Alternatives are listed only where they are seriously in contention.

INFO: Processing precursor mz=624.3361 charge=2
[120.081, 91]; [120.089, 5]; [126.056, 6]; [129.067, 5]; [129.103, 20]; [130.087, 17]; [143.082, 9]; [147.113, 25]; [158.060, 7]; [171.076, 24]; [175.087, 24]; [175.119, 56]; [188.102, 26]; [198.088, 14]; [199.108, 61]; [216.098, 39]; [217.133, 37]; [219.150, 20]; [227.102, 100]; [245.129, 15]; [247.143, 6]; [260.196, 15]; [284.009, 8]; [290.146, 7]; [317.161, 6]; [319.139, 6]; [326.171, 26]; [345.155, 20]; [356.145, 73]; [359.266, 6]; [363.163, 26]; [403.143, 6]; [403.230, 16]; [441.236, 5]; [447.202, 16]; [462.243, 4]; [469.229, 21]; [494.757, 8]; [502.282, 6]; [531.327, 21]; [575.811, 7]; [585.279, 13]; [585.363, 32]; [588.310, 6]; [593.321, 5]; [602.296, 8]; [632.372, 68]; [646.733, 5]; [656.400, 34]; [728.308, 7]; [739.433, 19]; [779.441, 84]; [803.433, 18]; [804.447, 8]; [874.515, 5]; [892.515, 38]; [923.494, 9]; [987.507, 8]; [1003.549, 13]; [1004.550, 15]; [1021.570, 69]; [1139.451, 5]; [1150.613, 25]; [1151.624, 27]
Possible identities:
- PEELFTKLDR, probability 0.99
Modified residues: none | Molecular formula: C56H90N14O18 | Monoisotopic mass: 1246.6558 Da | Precursor mass error: +1.5 ppm | Intensity explained: 54% | Bonds covered: 9 of 9 | Protein's organism: Homo sapiens | Precursor neutral mass: 1246.658 Da | Order not fixed by the main ion series: none
Assigned peaks:
| m/z | ion |
|---|---|
| 120.081 | immonium F |
| 175.119 | y1+ |
| 199.108 | a2+ |
| 227.102 | b2+ |
| 290.146 | y2+ |
| 356.145 | b3+ |
| 403.230 | y3+ |
| 441.236 | a4+ |
| 469.229 | b4+ |
| 502.282 | y8-H2O++ |
| 531.327 | y4+ |
| 575.811 | y9++ |
| 632.372 | y5+ |
| 779.441 | y6+ |
| 874.515 | y7-H2O+ |
| 1003.549 | y8-H2O+ |
| 1004.550 | y8-NH3+ |
| 1021.570 | y8+ |
| 1150.613 | y9+ |
| 1151.624 | y9+ 13C |

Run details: The sample was taken from Homo sapiens. Ions fragmented via HCD.